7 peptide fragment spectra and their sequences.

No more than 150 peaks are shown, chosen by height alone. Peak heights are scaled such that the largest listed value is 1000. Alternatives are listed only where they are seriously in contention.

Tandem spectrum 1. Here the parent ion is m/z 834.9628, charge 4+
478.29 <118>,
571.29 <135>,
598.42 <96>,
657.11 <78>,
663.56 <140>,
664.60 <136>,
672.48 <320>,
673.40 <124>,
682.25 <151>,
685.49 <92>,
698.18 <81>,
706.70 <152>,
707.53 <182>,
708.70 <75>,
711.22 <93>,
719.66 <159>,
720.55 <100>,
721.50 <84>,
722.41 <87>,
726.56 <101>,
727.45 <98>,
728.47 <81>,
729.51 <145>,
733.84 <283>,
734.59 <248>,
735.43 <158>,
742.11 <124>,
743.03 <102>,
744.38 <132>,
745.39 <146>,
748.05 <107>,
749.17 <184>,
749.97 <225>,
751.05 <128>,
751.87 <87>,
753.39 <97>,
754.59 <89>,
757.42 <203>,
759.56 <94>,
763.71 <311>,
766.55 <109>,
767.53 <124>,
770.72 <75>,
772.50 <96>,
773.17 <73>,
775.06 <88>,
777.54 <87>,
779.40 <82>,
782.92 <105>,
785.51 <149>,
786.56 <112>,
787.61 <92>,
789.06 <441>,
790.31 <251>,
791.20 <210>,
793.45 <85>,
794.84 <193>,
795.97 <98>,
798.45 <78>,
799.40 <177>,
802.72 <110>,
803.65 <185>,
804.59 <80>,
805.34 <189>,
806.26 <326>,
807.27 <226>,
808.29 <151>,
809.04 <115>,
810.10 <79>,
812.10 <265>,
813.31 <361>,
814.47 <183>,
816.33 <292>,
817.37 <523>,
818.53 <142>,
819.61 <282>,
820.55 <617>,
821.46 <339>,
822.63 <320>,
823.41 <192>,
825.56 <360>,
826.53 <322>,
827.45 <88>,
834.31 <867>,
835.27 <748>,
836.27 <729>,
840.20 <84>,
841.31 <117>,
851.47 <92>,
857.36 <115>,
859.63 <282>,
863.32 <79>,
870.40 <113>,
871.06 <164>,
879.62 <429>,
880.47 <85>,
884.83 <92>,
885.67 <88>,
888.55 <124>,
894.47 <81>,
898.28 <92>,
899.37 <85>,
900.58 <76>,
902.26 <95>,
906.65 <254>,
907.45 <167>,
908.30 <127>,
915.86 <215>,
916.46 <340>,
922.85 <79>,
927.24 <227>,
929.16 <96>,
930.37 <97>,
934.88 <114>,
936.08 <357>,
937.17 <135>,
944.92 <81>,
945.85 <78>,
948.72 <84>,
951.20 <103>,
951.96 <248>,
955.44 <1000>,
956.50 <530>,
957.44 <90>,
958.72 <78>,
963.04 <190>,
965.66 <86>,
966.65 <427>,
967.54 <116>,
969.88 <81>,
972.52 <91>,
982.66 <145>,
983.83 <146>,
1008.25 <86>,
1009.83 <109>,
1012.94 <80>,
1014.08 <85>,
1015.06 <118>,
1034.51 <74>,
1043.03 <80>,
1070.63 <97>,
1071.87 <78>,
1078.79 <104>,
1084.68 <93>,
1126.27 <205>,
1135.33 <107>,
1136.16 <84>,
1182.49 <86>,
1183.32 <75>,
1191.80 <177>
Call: FSPHVLDWLVFAIMTLPSLTIPFLLFYR (confidence 90%)
Calculated mass: 3335.8185 Da
Precursor mass error: +1.1 ppm
Interpreted peaks: 598.42 [y(4)]; 955.44 [y(7) +PFL]; 906.65 [y(15) 2+]; 763.71 [b(13) 2+]; 879.62 [b(15) 2+ +MT]; 936.08 [b(16) 2+ +L]; 1135.33 [b(20) 2+]; 1191.80 [b(21) 2+ +I]; 956.50 [y(7) iso1]

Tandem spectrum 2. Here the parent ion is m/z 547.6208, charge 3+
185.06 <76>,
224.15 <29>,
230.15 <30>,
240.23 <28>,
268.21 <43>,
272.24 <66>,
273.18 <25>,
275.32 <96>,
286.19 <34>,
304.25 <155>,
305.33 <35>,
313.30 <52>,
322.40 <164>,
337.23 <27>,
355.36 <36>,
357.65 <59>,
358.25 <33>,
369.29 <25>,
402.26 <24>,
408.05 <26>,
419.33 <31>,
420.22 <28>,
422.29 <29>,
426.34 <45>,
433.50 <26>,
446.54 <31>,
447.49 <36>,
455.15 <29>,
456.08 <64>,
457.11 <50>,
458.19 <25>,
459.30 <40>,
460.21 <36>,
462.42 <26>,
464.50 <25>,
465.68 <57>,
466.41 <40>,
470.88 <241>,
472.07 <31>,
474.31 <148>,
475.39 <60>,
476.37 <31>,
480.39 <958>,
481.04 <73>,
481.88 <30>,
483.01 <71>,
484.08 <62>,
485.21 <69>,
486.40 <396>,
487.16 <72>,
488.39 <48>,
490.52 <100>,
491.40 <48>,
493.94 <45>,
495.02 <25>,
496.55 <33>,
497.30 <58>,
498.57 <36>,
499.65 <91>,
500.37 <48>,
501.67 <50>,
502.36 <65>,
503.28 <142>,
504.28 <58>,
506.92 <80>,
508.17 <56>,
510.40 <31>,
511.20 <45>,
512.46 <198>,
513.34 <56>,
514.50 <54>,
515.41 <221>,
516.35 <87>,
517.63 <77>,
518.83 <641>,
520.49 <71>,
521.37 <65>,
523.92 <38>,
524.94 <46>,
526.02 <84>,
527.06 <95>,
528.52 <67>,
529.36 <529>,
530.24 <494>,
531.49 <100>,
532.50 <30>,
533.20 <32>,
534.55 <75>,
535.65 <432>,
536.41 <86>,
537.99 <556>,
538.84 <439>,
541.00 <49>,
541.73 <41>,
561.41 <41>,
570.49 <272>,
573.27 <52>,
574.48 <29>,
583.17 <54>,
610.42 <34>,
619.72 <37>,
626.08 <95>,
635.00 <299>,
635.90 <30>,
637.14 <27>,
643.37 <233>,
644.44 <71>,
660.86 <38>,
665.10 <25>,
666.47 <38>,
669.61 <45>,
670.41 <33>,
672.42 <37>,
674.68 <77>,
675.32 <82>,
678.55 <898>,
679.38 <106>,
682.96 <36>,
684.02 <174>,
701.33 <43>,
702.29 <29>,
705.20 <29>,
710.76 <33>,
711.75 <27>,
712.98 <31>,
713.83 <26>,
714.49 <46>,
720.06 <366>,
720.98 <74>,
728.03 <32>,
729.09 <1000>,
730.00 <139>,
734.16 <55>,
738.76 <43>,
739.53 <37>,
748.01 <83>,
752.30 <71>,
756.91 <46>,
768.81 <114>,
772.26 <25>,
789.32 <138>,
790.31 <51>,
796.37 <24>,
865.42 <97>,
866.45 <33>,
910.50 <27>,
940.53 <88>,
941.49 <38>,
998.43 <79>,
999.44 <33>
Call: SPTSEAKPEAPAAEKK (confidence 99%)
Calculated mass: 1639.8417 Da
Precursor mass error: -0.7 ppm
Interpreted peaks: 275.32 [y(2) +KK]; 643.37 [y(6)]; 322.40 [y(6) 2+]; 714.49 [y(7) +A]; 940.53 [y(9) +PE]; 470.88 [y(9) 2+]; 570.49 [y(11) 2+ +AK]; 635.00 [y(12) 2+ +E]; 678.55 [y(13) 2+ +S]; 729.09 [y(14) 2+ +T]; 486.40 [y(14) 3+]; 518.83 [y(15) 3+ +P]; 185.06 [b(2) +SP]; 286.19 [b(3) +T]; 573.27 [b(6) +SEA]; 701.33 [b(7) +K]; 998.43 [b(10) +PEA]; 499.65 [b(10) 2+]; 684.02 [b(14) 2+]; 748.01 [b(15) 2+ +K]; 526.02 [y(10)-H2O 2+]; 720.06 [y(14)-H2O 2+]; 474.31 [a(5)]; 644.44 [y(6) iso1]; 941.49 [y(9) iso1]; 999.44 [b(10) iso1]

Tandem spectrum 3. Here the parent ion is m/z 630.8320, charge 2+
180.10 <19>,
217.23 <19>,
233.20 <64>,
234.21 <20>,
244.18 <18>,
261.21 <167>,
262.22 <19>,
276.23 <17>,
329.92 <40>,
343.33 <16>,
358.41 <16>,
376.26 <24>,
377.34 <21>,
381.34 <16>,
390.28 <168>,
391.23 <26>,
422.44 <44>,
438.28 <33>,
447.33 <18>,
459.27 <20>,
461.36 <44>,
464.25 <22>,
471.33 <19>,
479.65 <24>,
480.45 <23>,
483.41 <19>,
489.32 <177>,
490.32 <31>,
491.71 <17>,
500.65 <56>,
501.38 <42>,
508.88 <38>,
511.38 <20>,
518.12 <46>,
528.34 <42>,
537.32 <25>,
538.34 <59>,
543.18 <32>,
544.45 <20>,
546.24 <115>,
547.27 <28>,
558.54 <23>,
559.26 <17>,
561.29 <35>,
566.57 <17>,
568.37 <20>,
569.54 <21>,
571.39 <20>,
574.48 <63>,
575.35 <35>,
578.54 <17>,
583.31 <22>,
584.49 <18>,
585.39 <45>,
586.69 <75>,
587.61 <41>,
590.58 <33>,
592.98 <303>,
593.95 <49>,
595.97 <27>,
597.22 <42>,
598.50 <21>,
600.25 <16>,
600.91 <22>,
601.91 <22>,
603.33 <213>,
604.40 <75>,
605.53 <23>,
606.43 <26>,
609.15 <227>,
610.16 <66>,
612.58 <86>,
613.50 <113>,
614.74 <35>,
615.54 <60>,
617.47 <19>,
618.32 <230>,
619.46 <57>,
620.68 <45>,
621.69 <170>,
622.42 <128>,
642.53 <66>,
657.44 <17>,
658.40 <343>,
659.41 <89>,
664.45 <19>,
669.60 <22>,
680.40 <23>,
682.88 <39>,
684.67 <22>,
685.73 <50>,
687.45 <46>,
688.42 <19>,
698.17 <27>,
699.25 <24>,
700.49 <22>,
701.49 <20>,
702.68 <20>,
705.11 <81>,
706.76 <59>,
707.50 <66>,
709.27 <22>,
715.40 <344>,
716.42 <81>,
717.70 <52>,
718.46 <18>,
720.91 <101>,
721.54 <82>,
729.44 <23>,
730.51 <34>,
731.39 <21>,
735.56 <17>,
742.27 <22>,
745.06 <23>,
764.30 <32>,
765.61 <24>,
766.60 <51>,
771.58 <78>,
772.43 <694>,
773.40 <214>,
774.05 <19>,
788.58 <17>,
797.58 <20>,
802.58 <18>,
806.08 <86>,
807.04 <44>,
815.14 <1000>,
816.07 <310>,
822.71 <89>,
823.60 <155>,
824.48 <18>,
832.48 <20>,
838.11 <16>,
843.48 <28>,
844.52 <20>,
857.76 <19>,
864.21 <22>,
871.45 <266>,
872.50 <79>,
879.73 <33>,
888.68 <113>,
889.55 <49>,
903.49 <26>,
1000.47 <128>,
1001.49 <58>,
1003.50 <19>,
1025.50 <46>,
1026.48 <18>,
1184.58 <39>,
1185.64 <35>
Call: LFEVGGPPSTTR (confidence 99%)
Calculated mass: 1259.6510 Da
Precursor mass error: -1.2 ppm
Interpreted peaks: 464.25 [y(4)]; 561.29 [y(5) +P]; 658.40 [y(6) +P]; 715.40 [y(7) +G]; 772.43 [y(8) +G]; 871.45 [y(9) +V]; 1000.47 [y(10) +E]; 261.21 [b(2) +LF]; 390.28 [b(3) +E]; 489.32 [b(4) +V]; 546.24 [b(5) +G]; 603.33 [b(6) +G]; 528.34 [b(5)-H2O]; 585.39 [b(6)-H2O]; 233.20 [a(2)]; 461.36 [a(4)]; 621.69 [parent-H2O 2+]; 391.23 [b(3) iso1]; 490.32 [b(4) iso1]; 547.27 [b(5) iso1]; 604.40 [b(6) iso1]; 659.41 [y(6) iso1]; 716.42 [y(7) iso1]; 773.40 [y(8) iso1]; 872.50 [y(9) iso1]; 1001.49 [y(10) iso1]

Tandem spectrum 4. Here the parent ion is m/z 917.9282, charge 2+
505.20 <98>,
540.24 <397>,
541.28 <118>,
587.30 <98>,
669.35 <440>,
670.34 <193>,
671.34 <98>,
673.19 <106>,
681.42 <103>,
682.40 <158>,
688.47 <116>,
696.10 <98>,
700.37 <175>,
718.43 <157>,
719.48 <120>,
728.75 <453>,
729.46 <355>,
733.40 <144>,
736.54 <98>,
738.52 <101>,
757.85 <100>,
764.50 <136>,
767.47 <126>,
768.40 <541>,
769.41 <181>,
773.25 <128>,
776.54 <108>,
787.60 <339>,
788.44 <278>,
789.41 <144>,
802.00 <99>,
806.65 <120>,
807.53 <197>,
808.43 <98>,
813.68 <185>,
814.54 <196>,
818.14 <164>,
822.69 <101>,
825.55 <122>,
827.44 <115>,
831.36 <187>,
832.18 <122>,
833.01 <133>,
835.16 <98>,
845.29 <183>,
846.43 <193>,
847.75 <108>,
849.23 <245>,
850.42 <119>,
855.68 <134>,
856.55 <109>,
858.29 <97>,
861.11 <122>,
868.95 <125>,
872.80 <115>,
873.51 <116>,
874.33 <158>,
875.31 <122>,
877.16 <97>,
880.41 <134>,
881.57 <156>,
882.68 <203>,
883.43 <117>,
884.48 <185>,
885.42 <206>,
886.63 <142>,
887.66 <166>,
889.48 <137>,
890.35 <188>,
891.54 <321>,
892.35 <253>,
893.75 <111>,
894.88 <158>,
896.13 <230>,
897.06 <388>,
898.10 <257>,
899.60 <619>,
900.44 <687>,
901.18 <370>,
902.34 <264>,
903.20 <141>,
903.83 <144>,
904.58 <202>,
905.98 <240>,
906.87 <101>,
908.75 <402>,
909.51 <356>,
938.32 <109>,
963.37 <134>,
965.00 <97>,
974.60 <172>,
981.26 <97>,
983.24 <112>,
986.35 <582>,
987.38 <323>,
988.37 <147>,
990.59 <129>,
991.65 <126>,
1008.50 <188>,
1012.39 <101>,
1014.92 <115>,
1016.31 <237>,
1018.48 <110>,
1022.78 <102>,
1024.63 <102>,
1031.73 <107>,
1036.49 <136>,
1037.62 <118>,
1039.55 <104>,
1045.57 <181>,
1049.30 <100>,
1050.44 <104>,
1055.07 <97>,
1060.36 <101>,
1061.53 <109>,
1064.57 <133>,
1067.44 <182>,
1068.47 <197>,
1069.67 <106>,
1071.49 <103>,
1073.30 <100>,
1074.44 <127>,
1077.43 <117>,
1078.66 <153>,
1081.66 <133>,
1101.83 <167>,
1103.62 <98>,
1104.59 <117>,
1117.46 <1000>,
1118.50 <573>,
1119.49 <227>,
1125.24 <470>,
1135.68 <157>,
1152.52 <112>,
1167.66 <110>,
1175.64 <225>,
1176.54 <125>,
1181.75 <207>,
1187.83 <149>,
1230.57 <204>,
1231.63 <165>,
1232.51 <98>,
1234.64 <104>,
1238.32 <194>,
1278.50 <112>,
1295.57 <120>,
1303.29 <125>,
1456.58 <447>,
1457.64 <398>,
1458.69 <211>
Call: FGSSPEIMAFVESMFR (confidence 90%)
Calculated mass: 1833.8430 Da
Precursor mass error: -0.6 ppm
Interpreted peaks: 540.24 [y(4)]; 669.35 [y(5) +E]; 768.40 [y(6) +V]; 986.35 [y(8) +AF]; 1117.46 [y(9) +M]; 1230.57 [y(10) +I]; 1456.58 [y(12) +PE]; 728.75 [y(12) 2+]; 718.43 [b(7)]; 849.23 [b(8) +M]; 1067.44 [b(10) +AF]; 1295.57 [b(12) +VE]; 700.37 [b(7)-H2O]; 831.36 [b(8)-H2O]; 908.75 [parent-H2O 2+]; 541.28 [y(4) iso1]; 670.34 [y(5) iso1]; 769.41 [y(6) iso1]; 832.18 [b(8)-H2O iso1]; 850.42 [b(8) iso1]; 987.38 [y(8) iso1]; 1118.50 [y(9) iso1]; 1231.63 [y(10) iso1]; 1457.64 [y(12) iso1]

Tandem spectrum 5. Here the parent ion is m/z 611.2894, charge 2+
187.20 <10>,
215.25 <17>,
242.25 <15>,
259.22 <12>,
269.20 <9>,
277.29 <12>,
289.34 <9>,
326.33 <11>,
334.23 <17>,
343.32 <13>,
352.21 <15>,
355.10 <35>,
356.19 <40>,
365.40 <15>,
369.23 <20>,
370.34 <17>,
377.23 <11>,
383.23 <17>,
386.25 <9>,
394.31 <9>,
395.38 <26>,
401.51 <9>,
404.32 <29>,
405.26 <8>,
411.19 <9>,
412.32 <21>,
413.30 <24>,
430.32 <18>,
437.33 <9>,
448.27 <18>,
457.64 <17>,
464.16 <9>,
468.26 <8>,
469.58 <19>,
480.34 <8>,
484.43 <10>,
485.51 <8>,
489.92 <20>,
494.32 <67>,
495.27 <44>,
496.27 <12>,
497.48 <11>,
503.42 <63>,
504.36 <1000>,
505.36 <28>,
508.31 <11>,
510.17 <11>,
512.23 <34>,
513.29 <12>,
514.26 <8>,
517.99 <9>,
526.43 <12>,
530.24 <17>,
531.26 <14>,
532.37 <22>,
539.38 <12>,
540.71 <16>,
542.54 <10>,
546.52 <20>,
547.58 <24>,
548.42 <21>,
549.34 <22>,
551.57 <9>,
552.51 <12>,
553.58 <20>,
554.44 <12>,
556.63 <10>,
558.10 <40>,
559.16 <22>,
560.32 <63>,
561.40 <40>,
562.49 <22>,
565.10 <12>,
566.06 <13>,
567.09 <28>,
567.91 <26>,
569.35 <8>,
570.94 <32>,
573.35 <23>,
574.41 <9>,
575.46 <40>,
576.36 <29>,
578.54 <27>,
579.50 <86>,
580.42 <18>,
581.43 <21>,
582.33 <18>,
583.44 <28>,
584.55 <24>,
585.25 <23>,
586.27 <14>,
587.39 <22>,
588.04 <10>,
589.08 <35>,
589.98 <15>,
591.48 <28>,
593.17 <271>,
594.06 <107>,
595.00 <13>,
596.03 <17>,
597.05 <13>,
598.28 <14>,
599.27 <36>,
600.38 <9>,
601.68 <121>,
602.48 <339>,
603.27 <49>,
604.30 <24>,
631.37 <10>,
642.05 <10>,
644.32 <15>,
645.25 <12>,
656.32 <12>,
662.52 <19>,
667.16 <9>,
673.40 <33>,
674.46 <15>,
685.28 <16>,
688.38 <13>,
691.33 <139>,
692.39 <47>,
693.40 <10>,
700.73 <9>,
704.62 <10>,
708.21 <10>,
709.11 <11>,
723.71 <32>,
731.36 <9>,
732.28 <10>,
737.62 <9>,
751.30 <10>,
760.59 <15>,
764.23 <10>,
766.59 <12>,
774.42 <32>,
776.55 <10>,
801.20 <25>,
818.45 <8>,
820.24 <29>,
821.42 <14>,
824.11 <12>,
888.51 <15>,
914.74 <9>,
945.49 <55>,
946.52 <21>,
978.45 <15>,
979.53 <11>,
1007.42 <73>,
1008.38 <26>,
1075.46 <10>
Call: M(ox)EGNTLGVDAAK (confidence 90%)
Calculated mass: 1220.5707 Da
Precursor mass error: -5.3 ppm
Interpreted peaks: 404.32 [y(4)]; 503.42 [y(5) +V]; 560.32 [y(6) +G]; 673.40 [y(7) +L]; 774.42 [y(8) +T]; 945.49 [y(10) +GN]; 549.34 [b(5)]; 691.33 [a(7)]; 602.48 [parent-H2O 2+]; 405.26 [y(4) iso1]; 674.46 [y(7) iso1]; 946.52 [y(10) iso1]

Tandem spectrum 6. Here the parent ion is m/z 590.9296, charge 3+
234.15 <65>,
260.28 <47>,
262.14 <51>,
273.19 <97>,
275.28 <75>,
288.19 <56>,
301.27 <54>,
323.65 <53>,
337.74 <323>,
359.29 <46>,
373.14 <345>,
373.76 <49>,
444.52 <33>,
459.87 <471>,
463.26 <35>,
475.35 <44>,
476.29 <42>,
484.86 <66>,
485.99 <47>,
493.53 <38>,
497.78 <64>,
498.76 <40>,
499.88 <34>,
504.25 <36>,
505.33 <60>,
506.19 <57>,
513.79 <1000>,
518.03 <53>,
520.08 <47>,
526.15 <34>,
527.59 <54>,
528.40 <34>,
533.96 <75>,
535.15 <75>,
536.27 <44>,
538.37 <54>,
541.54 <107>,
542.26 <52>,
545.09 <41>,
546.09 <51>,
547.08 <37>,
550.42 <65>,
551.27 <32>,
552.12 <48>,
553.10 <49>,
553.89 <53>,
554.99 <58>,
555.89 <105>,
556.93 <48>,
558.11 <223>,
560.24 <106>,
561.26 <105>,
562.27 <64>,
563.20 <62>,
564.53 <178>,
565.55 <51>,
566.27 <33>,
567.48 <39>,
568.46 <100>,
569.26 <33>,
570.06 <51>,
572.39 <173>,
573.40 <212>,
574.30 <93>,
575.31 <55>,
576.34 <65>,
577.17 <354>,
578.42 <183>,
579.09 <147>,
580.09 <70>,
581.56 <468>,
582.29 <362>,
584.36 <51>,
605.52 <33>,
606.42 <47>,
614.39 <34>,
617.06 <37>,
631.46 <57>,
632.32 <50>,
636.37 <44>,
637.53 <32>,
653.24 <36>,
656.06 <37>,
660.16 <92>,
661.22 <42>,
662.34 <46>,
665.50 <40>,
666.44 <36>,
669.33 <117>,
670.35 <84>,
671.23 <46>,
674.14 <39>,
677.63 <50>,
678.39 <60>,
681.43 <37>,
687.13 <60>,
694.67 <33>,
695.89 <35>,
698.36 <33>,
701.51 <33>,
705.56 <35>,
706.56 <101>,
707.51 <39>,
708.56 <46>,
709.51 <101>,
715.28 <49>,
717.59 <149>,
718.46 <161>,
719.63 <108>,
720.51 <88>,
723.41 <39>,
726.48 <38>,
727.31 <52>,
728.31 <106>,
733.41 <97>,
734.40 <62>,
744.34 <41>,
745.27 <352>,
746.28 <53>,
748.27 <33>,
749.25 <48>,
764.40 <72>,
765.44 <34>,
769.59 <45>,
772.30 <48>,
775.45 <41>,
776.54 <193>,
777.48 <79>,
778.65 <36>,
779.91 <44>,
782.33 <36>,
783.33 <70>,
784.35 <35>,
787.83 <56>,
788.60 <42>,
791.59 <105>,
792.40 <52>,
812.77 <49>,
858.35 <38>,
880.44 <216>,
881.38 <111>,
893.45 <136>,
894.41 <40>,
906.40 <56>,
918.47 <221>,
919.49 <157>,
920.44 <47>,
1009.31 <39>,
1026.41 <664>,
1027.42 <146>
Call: TSNC(cam)NPAPANFSDFTK (confidence 90%)
Calculated mass: 1769.7679 Da
Precursor mass error: -0.5 ppm
Interpreted peaks: 744.34 [y(6)]; 858.35 [y(7) +N]; 1026.41 [y(9) +PA]; 513.79 [y(9) 2+]; 577.17 [b(5)]; 674.14 [b(6) +P]; 337.74 [b(6) 2+]; 745.27 [b(7) +A]; 560.24 [b(5)-NH3]; 728.31 [b(7)-NH3]; 373.14 [b(7) 2+ or y(6) 2+]; 746.28 [b(7) iso1]

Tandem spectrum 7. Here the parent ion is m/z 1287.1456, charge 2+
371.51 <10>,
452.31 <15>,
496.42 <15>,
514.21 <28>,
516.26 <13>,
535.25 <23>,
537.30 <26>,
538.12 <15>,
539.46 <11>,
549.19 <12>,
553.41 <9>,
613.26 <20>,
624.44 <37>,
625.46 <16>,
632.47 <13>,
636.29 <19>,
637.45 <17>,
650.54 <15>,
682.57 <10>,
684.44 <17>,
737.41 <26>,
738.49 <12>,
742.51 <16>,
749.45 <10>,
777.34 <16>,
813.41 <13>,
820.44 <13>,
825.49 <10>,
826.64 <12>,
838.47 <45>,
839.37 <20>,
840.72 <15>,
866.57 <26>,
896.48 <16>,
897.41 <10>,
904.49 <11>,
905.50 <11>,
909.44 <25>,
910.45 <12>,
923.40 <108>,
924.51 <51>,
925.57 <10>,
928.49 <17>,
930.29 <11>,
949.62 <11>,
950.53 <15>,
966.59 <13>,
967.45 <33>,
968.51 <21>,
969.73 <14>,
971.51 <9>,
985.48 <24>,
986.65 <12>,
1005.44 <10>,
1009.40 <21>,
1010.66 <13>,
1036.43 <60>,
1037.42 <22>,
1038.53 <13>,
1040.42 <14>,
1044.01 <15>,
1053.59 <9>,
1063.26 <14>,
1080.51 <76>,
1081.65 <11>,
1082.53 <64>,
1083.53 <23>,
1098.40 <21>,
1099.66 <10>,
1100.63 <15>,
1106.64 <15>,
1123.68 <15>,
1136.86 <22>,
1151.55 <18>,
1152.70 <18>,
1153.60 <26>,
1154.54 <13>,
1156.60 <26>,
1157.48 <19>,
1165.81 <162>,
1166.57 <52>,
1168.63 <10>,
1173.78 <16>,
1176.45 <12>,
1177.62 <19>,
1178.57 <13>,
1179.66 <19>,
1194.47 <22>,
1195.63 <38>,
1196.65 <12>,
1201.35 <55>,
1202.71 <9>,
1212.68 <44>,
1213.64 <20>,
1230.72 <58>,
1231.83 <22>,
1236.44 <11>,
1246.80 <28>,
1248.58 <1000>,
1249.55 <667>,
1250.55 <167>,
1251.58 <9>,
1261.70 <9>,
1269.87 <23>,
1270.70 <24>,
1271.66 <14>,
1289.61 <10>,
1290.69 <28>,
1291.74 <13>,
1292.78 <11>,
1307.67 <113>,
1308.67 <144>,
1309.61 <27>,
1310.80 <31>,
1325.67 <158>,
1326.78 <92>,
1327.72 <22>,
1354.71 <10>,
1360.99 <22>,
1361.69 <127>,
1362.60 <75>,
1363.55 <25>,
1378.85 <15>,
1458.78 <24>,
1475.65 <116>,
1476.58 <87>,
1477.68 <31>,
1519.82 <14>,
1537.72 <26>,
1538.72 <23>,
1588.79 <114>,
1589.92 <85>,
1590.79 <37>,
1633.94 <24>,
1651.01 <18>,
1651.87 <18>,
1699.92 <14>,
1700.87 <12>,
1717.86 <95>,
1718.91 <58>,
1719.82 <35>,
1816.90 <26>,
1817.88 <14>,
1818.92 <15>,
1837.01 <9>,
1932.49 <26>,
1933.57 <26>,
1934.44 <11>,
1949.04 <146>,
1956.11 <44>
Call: ATAPSTIDVELNIPDLGETVTDSSK (confidence 99%)
Calculated mass: 2572.2756 Da
Precursor mass error: +0.4 ppm
Interpreted peaks: 537.30 [y(5)]; 737.41 [y(7) +TV]; 923.40 [y(9) +GE]; 1036.43 [y(10) +L]; 1248.58 [y(12) +PD]; 1361.69 [y(13) +I]; 1475.65 [y(14) +N]; 1588.79 [y(15) +L]; 1717.86 [y(16) +E]; 1816.90 [y(17) +V]; 1165.81 [y(22) 2+]; 985.48 [b(10)]; 1098.40 [b(11) +L]; 1212.68 [b(12) +N]; 1325.67 [b(13) +I]; 1537.72 [b(15) +PD]; 1156.60 [y(22)-H2O 2+]; 624.44 [b(7)-H2O]; 838.47 [b(9)-H2O]; 967.45 [b(10)-H2O]; 1080.51 [b(11)-H2O]; 1195.63 [b(12)-NH3]; 1307.67 [b(13)-H2O]; 1308.67 [b(13)-NH3]; 1633.94 [b(16)-NH3]; 625.46 [b(7)-H2O iso1]; 738.49 [y(7) iso1]; 924.51 [y(9) iso1]; 968.51 [b(10)-H2O iso1]; 986.65 [b(10) iso1]; 1037.42 [y(10) iso1]; 1081.65 [b(11)-H2O iso1]; 1196.65 [b(12)-NH3 iso1]; 1213.64 [b(12) iso1]; 1249.55 [y(12) iso1]; 1309.61 [b(13)-NH3 iso1]; 1326.78 [b(13) iso1]; 1362.60 [y(13) iso1]; 1476.58 [y(14) iso1]; 1538.72 [b(15) iso1]; 1589.92 [y(15) iso1]; 1718.91 [y(16) iso1]; 1817.88 [y(17) iso1]

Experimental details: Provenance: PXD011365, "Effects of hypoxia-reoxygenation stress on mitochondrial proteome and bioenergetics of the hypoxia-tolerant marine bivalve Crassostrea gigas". Source organism: Magallana gigas. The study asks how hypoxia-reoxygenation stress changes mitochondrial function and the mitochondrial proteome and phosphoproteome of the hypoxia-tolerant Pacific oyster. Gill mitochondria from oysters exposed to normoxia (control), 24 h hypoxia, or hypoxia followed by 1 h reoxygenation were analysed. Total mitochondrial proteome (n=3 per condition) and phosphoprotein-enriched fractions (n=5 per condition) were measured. Enzyme: trypsin. MS2 resolution: low (0.5 m/z tolerance).